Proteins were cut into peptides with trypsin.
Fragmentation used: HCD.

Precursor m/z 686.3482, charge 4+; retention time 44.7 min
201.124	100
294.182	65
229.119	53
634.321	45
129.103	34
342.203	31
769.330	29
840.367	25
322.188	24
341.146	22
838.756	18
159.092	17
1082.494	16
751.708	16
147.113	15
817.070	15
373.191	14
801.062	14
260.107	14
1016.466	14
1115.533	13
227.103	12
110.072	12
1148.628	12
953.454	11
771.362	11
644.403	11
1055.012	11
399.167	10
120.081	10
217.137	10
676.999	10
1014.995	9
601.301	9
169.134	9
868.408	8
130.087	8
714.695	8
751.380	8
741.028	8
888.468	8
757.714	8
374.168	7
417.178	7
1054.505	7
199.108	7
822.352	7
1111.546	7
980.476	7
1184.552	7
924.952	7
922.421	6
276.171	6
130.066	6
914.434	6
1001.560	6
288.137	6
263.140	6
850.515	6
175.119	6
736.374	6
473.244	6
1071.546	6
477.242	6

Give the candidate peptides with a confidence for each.
DILMQIGKQEDEKVVNMHPQDFK
Chance of being right: 99%
Close rivals: none close

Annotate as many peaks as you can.
110.072 H immonium
120.081 F immonium
129.103 y1-H2O
130.087 y1-NH3
147.113 y1
201.124 a2
229.119 b2
260.107 int. MQ
276.171 y2-H2O
294.182 y2
341.146 int. PQD
342.203 b3
373.191 int. LMQ
473.244 b4
601.301 b5
634.321 y5
676.999 y17+++
714.695 y18+++
736.374 y12++
801.062 y20+++
817.070 b21+++
838.756 y21+++
1014.995 y17++
1016.466 y8
1071.546 y18++
1115.533 y9